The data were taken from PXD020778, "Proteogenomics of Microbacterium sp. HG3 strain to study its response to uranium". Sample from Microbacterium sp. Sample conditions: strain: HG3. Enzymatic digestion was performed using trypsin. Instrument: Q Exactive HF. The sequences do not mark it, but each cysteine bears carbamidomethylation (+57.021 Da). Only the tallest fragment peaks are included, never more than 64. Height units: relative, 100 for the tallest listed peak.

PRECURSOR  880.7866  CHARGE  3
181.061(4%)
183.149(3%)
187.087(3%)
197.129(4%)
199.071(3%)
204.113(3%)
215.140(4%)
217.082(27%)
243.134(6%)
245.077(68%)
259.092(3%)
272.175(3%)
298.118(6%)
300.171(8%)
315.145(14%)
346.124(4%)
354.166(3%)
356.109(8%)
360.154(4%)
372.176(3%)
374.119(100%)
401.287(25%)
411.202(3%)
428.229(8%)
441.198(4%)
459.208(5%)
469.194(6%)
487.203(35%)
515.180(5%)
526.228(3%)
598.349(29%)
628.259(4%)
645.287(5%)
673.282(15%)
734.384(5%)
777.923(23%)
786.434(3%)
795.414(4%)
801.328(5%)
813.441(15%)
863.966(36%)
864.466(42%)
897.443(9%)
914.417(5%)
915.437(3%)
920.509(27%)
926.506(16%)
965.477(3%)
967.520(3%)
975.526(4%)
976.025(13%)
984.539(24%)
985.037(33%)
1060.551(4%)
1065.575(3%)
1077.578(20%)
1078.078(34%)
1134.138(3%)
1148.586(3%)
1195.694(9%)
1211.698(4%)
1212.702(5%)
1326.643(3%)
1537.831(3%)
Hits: {"DEELWQLTAPFDLRPQGQDIIR": "99%"}
Modified residues: none
Precursor error: +1.4 ppm
Backbone bonds with an ion: 11 of 21
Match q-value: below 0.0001
Precursor neutral mass: 2639.338 Da
Order not fixed by the main ion series: D1-E2, P10-D12, L13-R14, P15-D19, I20-R22
Ions assigned:
197.129 int LT-H2O
215.140 int LT
217.082 a2
243.134 int EL
245.077 b2
259.092 int EE
272.175 int LW-CO
300.171 int LW
315.145 int WQ
346.124 a3
354.166 int EEL-H2O
356.109 b3-H2O
360.154 int PFD
372.176 int EEL
374.119 b3
401.287 y3
411.202 int PQGQ
428.229 int LWQ
459.208 a4
469.194 b4-H2O
487.203 b4
526.228 int PQGQD
598.349 y10 2+
645.287 a5
673.282 b5
777.923 y13 2+
813.441 y14 2+
863.966 y15 2+
864.466 y15 2+ 13C
897.443 b15-H2O 2+
914.417 b7
920.509 y16 2+
926.506 y8
975.526 y17-H2O 2+
976.025 y17-NH3 2+
984.539 y17 2+
985.037 y17 2+ 13C
1065.575 y9-NH3
1077.578 y18 2+
1078.078 y18 2+ 13C
1195.694 y10